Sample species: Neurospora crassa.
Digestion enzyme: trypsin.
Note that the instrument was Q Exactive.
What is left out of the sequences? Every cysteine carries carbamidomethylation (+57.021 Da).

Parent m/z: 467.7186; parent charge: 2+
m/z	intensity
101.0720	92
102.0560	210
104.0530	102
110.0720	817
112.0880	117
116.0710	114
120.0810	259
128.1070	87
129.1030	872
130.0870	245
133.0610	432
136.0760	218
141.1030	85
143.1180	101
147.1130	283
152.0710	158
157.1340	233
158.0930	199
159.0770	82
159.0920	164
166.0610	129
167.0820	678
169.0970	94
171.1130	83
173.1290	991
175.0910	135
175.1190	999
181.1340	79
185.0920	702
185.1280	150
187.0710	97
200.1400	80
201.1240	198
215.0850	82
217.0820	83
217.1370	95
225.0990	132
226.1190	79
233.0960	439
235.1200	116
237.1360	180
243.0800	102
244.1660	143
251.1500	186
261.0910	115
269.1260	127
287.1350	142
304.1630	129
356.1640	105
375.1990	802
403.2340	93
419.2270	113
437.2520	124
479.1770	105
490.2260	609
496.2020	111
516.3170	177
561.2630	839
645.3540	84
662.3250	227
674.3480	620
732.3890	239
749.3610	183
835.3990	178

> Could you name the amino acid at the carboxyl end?
Residue: arginine (R).

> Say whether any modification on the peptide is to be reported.
None.

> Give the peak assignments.
a1 102.0560
M immonium 104.0530
R-NH3 immonium 112.0880
y1-NH3 158.0930
y1 175.1190
a2 233.0960
b2-H2O 243.0800
b2 261.0910
y2-NH3 287.1350
y2 304.1630
b3-H2O 356.1640
y3 375.1990
y4 490.2260
y5 561.2630
y6 674.3480

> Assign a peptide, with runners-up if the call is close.
EMLADAER - 0.99

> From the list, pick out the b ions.
b2.

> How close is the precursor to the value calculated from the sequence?
The error is +0.1 ppm relative to the theoretical m/z of 467.7186.

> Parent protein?
Methylenetetrahydrofolate reductase 1 (NCU07690, Q7S830), residues 5 to 12.